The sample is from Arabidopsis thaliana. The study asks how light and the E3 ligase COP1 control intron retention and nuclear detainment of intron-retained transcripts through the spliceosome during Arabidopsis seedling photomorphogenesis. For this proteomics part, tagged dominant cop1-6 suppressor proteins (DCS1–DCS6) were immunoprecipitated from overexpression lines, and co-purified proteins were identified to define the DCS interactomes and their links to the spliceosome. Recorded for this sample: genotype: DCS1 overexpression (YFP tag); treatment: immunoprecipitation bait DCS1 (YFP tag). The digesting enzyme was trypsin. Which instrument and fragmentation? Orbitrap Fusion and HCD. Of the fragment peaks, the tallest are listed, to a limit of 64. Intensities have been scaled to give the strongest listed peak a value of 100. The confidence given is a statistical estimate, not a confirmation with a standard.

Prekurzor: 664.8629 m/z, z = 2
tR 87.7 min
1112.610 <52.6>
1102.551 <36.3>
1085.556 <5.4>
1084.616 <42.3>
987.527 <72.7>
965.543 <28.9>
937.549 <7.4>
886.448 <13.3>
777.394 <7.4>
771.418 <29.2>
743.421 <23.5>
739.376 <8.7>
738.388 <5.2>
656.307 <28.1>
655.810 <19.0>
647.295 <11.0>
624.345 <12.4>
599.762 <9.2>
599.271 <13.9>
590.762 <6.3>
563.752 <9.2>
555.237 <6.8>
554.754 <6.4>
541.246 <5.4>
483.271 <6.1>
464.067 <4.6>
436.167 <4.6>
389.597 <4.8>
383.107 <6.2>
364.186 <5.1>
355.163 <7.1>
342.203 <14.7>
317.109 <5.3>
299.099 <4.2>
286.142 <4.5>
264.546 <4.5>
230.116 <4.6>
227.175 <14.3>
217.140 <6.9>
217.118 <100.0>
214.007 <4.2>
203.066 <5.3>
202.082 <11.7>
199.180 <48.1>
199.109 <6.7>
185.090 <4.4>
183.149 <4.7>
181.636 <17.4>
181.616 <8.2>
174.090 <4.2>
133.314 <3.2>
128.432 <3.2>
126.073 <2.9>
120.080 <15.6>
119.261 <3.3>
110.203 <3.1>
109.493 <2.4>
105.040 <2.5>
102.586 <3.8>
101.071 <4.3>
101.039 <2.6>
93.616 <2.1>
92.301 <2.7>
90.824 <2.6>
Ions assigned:
y_2: 217.118
y_8: 987.527
b_9: 1112.610
a_2: 199.180
a_9: 1084.616
y_9: 1102.551
internal PIREQF: 771.418
b_8: 965.543
imm F: 120.080
b_3: 342.203
b_2: 227.175
internal PIREQ: 624.345
y_6: 777.394
a_8: 937.549
y_2-H2O: 199.109
b_8 2+: 483.271
y_3: 364.186
imm Q: 101.071
Putative peptide: LLDPIREQFPT
Estimated confidence: very high, 98%
Alternative assignments: nothing close
Precursor mass error: -1.8 ppm
Cleavage: one end was not made by the enzyme